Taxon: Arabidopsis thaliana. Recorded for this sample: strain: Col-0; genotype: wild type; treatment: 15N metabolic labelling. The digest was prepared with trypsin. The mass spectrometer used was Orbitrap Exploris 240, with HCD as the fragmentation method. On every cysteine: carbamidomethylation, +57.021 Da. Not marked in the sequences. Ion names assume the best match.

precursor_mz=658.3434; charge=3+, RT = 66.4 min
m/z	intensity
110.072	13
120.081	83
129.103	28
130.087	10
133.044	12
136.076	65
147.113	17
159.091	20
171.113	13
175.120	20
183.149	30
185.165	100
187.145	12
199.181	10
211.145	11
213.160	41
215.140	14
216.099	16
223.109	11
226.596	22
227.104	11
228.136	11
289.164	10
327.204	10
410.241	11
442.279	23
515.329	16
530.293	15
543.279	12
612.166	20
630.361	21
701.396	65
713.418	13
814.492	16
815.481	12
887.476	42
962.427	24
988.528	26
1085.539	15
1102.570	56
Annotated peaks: 120.081 is imm F, 129.103 is y1-H2O, 130.087 is y1-NH3, 136.076 is imm Y, 147.113 is y1, 962.427 is y8
Assignment: PSKVEFLPLGFDEFYGK, probability 0.50